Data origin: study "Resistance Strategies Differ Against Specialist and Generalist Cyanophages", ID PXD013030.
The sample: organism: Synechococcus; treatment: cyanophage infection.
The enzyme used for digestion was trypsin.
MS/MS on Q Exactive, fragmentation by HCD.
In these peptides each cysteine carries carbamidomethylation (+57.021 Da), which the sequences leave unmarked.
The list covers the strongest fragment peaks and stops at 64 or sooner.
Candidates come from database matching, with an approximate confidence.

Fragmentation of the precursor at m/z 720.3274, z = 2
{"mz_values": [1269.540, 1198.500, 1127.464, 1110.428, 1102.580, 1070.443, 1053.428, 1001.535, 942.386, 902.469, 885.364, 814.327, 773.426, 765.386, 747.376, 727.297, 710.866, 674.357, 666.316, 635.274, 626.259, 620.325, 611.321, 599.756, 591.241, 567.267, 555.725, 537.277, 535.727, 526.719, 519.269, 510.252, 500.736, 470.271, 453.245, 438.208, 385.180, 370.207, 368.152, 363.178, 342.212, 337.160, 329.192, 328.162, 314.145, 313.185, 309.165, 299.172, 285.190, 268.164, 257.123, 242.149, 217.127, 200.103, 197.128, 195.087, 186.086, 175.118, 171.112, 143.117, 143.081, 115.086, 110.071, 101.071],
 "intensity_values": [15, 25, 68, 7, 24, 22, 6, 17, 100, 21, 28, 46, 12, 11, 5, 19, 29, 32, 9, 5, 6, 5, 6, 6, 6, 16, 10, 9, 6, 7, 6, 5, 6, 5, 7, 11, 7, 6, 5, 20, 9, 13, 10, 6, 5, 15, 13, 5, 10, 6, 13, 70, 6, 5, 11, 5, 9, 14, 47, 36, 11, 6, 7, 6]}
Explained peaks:
ion	m/z
y1 +R	175.12
y3 +GM	363.18
y4 +F	510.25
y5 +G	567.27
y6 +C	727.30
y7 +S	814.33
y8 +A	885.36
y9 +G	942.39
y10 +Q	1070.44
y10(2+)	535.73
y11 +G	1127.46
y12 +A	1198.50
y12(2+)	599.76
y13 +A	1269.54
y13(2+)	635.27
b2 +GI	171.11
b3 +A	242.15
b4 +A	313.19
b5 +G	370.21
y10-17	1053.43
y10-18(2+)	526.72
y11-17(2+)	555.73
y12-17(2+)	591.24
b7-18	537.28
a2	143.12
a4	285.19
a5	342.21
int(AA-28)	115.09
int(AA)	143.08
int(GQ)	186.09
int(AAG)	200.10
int(AGQ)	257.12
int(AGQG)	314.15
int(AAGQ)	328.16
Q immonium	101.07
Assignment: GIAAGQGASCGFGMR [confident, 99%]
Modified residues: only the fixed ones
Chemical formula: C58H94N20O19S2
Theoretical neutral mass: 1438.6446 Da
Precursor mass error: -3.0 ppm
Matched intensity: 69%
Backbone bonds with an ion: 12 of 14
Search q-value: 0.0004
Order taken from the database: G1-I2, G13-M14